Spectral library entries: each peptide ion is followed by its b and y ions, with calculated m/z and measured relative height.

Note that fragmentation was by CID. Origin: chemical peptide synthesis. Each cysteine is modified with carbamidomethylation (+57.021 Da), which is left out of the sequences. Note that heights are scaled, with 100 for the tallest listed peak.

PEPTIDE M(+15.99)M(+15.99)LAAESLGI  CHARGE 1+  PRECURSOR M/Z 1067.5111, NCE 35
  879.395   100 "b8"
  936.417   52 "b9"
  679.279   28 "b6"
  766.311   11 "b7"
  550.236   10 "b5"
  479.199   7 "b4"
  660.356   7 "y7"
  408.162   6 "b3"
  773.440   5 "y8"
  589.319   3 "y6"
  920.476   2 "y9"
  518.282   1 "y5"

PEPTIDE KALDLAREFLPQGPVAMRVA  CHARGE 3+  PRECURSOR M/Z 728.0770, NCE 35
  513.282   100 "y10++"
  1027.564   99 "y19++"
  1025.556   68 "y10"
  800.445   67 "y8"
  1157.668   63 "b10"
  992.046   54 "y18++"
  877.990   53 "y16++"
  579.338   48 "b10++"
  743.423   44 "y7"
  691.893   43 "b12++"
  935.504   29 "y17++"
  821.448   22 "y15++"
  547.302   17 "y5"
  627.864   16 "b11++"
  522.795   13 "b9++"
  928.503   13 "y9"
  274.155   12 "y5++"
  720.404   12 "b13++"
  428.250   9 "b4"
  785.930   9 "y14++"
  1044.584   9 "b9"
  476.265   7 "y4"
  569.824   7 "y11++"
  646.370   7 "y6"
  818.464   7 "b15++"
  372.215   6 "y7++"
  612.372   5 "b6"
  541.334   4 "b5"
  707.879   4 "y13++"
  853.983   4 "b16++"
  919.503   4 "b17++"
  997.554   4 "b18++"
  1047.088   4 "b19++"
  1138.640   4 "y11"
  345.224   3 "y3"
  643.358   3 "y12++"
  768.473   3 "b7"
  897.515   3 "b8"
  313.223   2 "b3"
  384.740   2 "b7++"
  400.726   2 "y8++"
  449.261   2 "b8++"
  464.755   2 "y9++"
  1382.779   2 "b12"
  1439.801   2 "b13"
  1254.720   1 "b11"

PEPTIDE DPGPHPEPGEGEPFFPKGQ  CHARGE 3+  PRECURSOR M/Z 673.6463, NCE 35
  600.252   100 "b12++"
  410.721   88 "y7++"
  820.435   74 "y7"
  601.273   72 "b6"
  1199.496   41 "b12"
  795.847   28 "b15++"
  429.246   20 "y4"
  576.314   20 "y5"
  722.312   12 "b14++"
  723.382   12 "y6"
  648.778   6 "b13++"
  507.220   5 "b10++"
  645.312   5 "y12++"
  730.315   5 "b7"
  844.373   5 "b16++"
  1013.432   5 "b10"
  535.731   4 "b11++"
  936.931   4 "b18++"
  504.220   3 "b5"
  332.193   2 "y3"
  475.243   2 "y8++"
  568.275   2 "y10++"
  758.359   2 "y14++"
  908.420   2 "b17++"
  1006.499   2 "y9"
  1070.454   1 "b11"

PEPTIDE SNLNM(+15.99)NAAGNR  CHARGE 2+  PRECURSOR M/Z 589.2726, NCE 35
  488.258   100 "y5"
  863.379   90 "y8"
  417.220   78 "y4"
  346.183   64 "y3"
  602.300   38 "y6"
  749.336   36 "y7"
  202.082   22 "b2"
  761.325   21 "b7"
  976.463   18 "y9"
  576.245   15 "b5"
  832.362   15 "b8"
  315.166   14 "b3"
  432.193   10 "y8++"
  289.162   8 "y2"
  1003.426   8 "b10"
  429.209   7 "b4"
  545.757   7 "y10++"
  690.288   7 "b6"
  175.119   4 "y1"
  375.172   3 "y7++"
  889.383   3 "b9"

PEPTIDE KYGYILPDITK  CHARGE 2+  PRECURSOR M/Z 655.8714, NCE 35
  1182.641   100 "y10"
  1019.577   90 "y9"
  573.324   71 "y5"
  950.498   56 "b8"
  686.408   52 "y6"
  799.492   52 "y7"
  738.419   41 "b6"
  625.334   38 "b5"
  361.245   29 "y3"
  1063.582   27 "b9"
  1164.630   26 "b10"
  512.250   17 "b4"
  962.556   17 "y8"
  248.160   15 "y2"
  582.819   13 "b10++"
  292.166   11 "b2"
  591.824   11 "y10++"
  476.271   8 "y4"
  510.292   7 "y9++"
  475.753   5 "b8++"
  481.781   5 "y8++"
  835.471   5 "b7"
  313.171   3 "b5++"
  349.187   3 "b3"
  369.713   3 "b6++"
  400.250   3 "y7++"
  532.295   3 "b9++"
  343.708   2 "y6++"

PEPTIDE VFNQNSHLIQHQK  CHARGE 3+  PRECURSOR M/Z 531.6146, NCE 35
  673.850   100 "y11++"
  747.384   25 "y12++"
  247.144   5 "b2"
  616.828   5 "y10++"
  552.799   3 "y9++"
  495.778   2 "y8++"
  659.836   1 "b11++"

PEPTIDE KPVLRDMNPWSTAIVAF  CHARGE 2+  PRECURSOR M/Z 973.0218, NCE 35
  854.964   100 "b15++"
  890.482   93 "b16++"
  805.430   68 "b14++"
  748.888   16 "b13++"
  954.519   15 "b8"
  840.476   7 "b7"
  1237.651   6 "b10"
  709.436   4 "b6"
  713.369   4 "b12++"
  991.525   3 "y9"
  1324.683   3 "b11"
  1496.768   3 "b13"
  619.329   2 "b10++"
  662.845   2 "b11++"
  1425.731   2 "b12"
  1609.852   2 "b14"
  594.409   1 "b5"
  1051.572   1 "b9"

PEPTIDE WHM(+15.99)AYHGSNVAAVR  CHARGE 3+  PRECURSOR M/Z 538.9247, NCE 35
  646.314   100 "y12++"
  714.844   35 "y13++"
  773.426   30 "y8"
  324.146   29 "b2"
  416.262   24 "y4"
  455.746   14 "y9++"
  421.674   13 "b6++"
  600.256   13 "b10++"
  716.405   13 "y7"
  450.185   12 "b7++"
  515.330   11 "y5"
  572.797   11 "y11++"
  471.181   10 "b3"
  629.373   10 "y6"
  493.701   7 "b8++"
  550.722   7 "b9++"
  705.281   7 "b5"
  345.224   6 "y3"
  635.775   6 "b11++"
  671.293   6 "b12++"
  173.116   3 "y3++"
  175.119   3 "y1"
  542.218   3 "b4"
  358.706   2 "y7++"
  720.828   2 "b13++"
  842.340   2 "b6"
  910.485   2 "y9"